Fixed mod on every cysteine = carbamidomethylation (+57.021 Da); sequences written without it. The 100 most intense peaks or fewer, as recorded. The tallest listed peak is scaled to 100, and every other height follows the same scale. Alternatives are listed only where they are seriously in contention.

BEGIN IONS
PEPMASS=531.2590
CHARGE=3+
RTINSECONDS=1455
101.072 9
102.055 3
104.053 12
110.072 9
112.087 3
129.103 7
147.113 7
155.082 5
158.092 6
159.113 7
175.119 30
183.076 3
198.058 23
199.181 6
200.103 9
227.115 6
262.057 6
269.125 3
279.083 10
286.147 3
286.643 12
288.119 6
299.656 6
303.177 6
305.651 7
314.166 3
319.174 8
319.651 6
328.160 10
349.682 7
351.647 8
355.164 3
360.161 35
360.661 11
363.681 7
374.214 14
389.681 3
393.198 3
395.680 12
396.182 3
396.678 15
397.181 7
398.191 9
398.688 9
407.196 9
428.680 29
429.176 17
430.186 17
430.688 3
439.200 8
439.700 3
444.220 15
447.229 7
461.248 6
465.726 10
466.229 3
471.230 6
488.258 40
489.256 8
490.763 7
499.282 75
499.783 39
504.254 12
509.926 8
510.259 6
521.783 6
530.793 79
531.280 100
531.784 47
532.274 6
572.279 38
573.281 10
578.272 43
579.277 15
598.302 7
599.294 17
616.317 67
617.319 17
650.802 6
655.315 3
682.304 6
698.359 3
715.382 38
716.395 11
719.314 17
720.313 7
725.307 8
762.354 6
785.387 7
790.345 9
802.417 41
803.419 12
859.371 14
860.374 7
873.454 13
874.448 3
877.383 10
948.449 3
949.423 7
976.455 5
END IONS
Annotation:
616.317 y5
802.417 y7
488.258 y4
715.382 y6
572.279 b5
360.161 b6^2+
175.119 y1
719.314 b6
430.186 b8-18^2+
617.319 y5 isotope
599.294 y5-17
444.220 b4
374.214 y3
859.371 b8-18
873.454 y8
104.053 Imm-M
286.643 b5^2+
803.419 y7 isotope
395.680 b7^2+
360.661 b6^2+ isotope
573.281 b5 isotope
877.383 b8
101.072 Imm-Q
790.345 b7
200.103 AQ internal
351.647 b6-17^2+
439.200 b8^2+
509.926 parent-64^3+
720.313 b6 isotope
785.387 y7-17
860.374 b8-18 isotope
349.682 y6-17^2+
510.259 parent-64^3+ isotope
227.115 b2-17
471.230 y4-17
303.177 y2
762.354 a7
158.092 b3^2+
976.455 b9
393.198 y7-17^2+
698.359 y6-17
430.688 b8-18^2+ isotope
439.700 b8^2+ isotope
112.087 Imm-R-17
396.182 b7^2+ isotope
102.055 Imm-E
655.315 b6-64
Call: SRAEQM[+15.9949]ASVQNAQR
ID confidence: very strong, 99%
Chemical formula: C61H106N24O24S
Error: +1.2 ppm
Intensity explained: 46%
Bonds covered: 11 of 13
From protein: Tight junction protein 2 (TJP2, Q9UDY2)
Observed mass: 1590.755 Da
Order not shown by the fragments: S1-A3

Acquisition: Sample: Homo sapiens. The sample: method: Q Exactive, LC-MS/MS. The enzyme used for digestion was trypsin. Peptide fragmentation: HCD.